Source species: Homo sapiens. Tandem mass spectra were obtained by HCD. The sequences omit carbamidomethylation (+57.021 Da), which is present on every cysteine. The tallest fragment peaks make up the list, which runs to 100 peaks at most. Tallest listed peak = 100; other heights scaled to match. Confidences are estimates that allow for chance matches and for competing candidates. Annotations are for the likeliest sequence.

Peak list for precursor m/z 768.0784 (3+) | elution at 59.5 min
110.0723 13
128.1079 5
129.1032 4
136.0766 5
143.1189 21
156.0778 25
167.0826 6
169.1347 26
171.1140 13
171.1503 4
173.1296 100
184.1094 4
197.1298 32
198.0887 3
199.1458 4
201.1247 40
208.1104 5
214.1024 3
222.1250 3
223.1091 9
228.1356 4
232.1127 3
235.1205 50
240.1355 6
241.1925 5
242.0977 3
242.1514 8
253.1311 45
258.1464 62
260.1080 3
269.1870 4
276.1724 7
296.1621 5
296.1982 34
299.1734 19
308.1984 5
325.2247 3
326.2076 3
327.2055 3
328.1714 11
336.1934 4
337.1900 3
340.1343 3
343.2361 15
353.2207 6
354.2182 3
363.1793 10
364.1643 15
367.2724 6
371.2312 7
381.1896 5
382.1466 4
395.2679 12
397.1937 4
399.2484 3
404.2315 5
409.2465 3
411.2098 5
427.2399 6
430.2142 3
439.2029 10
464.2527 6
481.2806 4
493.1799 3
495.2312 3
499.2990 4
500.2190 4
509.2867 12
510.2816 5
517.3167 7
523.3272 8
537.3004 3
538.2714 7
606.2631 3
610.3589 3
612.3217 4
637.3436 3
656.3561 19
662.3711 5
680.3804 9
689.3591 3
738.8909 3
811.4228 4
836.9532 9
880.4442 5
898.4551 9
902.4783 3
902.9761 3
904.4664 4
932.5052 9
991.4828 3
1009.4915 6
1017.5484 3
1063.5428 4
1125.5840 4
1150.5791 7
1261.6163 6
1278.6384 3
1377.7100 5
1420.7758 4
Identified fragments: 156.0778 [y1 +H], 253.1311 [y2 +P], 381.1896 [y3 +Q], 509.2867 [y4 +K], 656.3561 [y5 +F], 932.5052 [y7 +YI], 1063.5428 [y8 +M], 1150.5791 [y9 +S], 1278.6384 [y10 +Q], 1377.7100 [y11 +V], 689.3591 [y11^2], 738.8909 [y12^2 +V], 836.9532 [y14^2 +PV], 902.4783 [y15^2 +M], 201.1247 [b2 +SL], 258.1464 [b3 +G], 371.2312 [b4 +L], 235.1205 [y2-18], 363.1793 [y3-18], 364.1643 [y3-17], 1261.6163 [y10-17], 240.1355 [b3-18], 353.2207 [b4-18], 481.2806 [b5-18], 612.3217 [b6-18], 173.1296 [a2], 343.2361 [a4], 143.1189 [internal-LG-28], 169.1347 [internal-PV-28], 171.1140 [internal-LG], 171.1503 [internal-VV-28], 197.1298 [internal-PV], 199.1458 [internal-VV], 228.1356 [internal-VQ], 232.1127 [internal-QM-28], 242.1514 [internal-LQ], 260.1080 [internal-QM], 276.1724 [internal-FK], 296.1982 [internal-PVV], 299.1734 [internal-GLQ], 327.2055 [internal-VVQ], 328.1714 [internal-MPV], 354.2182 [internal-KQP], 382.1466 [internal-SMY], 395.2679 [internal-PVVV], 404.2315 [internal-FKQ], 427.2399 [internal-MPVV], 430.2142 [internal-GLQM], 495.2312 [internal-SMYI], 517.3167 [internal-IFKQ], 523.3272 [internal-PVVVQ], 610.3589 [internal-PVVVQS], 110.0723 [immonium H], 136.0766 [immonium Y], 902.9761 [y15^2 isotope]
Peptide call: SLGLQMPVVVQSMYIFKQPH (99%)
Modifications: none
Monoisotopic mass: 2301.2014 Da
Source protein: Phytanoyl-CoA dioxygenase domain-containing protein 1 (PHYHD1, Q5SRE7)
Residues: 129-148
Organism: Homo sapiens
Observed mass: 2301.213 Da